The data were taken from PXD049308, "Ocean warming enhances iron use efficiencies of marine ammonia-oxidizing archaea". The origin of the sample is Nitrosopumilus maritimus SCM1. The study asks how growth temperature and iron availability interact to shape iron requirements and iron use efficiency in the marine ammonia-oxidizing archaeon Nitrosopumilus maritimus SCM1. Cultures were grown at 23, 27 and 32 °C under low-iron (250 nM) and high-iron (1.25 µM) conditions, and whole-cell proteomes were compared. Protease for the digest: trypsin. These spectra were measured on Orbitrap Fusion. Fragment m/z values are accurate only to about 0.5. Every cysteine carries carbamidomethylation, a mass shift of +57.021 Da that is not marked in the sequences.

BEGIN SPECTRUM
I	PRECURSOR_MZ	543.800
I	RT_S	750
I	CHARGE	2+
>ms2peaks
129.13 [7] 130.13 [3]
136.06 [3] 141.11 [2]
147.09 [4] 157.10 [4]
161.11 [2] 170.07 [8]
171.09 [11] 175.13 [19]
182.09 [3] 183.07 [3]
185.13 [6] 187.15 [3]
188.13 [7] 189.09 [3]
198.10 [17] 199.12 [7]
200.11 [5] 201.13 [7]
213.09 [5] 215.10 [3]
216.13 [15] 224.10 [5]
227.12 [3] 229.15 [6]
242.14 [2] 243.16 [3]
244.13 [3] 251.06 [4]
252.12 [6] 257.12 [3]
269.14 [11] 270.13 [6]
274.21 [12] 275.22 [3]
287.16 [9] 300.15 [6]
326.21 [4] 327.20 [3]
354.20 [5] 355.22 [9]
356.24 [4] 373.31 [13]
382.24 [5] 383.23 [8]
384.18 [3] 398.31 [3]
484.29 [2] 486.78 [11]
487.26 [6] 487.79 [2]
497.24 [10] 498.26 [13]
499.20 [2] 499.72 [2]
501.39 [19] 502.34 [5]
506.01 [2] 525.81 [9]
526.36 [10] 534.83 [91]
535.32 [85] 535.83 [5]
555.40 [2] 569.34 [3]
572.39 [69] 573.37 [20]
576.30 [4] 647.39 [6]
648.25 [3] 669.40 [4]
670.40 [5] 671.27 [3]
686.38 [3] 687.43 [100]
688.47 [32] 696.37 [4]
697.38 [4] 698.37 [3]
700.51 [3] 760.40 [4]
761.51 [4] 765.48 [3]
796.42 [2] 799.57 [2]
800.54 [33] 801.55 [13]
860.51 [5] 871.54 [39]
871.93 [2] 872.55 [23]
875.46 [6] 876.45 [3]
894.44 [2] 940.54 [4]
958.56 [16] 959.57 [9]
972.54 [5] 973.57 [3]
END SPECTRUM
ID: QSALDAQVVR
Estimated confidence: 0.99
Mods: none
Formula: C45H79N15O16
Explained intensity: 63%
From protein: NurA domain-containing protein (Nmar_1242, A9A1F9)
Residues the ladder does not order: none
Matched peaks:
y1	175.13
y2	274.21
y3	373.31
y4	501.39
y5	572.39
y6	687.43
y7	800.54
y8	871.54
y9	958.56
b2	216.13
b3	287.16
y1-H2O	157.10
y3-H2O	355.22
y4-NH3	484.29
y5-NH3	555.40
y6-H2O	669.40
y6-NH3	670.40
y9-H2O	940.54
b2-H2O	198.10
b3-H2O	269.14
b4-H2O	382.24
b4-NH3	383.23
b5-H2O	497.24
b5-NH3	498.26
b6-NH3	569.34
b7-H2O	696.37
b7-NH3	697.38
b8-NH3	796.42
a2	188.13
prec-H2O 2+	534.83
b4-NH3 13C	384.18
b5-NH3 13C	499.20
y4 13C	502.34
y5 13C	573.37
y6 13C	688.47
y7 13C	801.55
y9 13C	959.57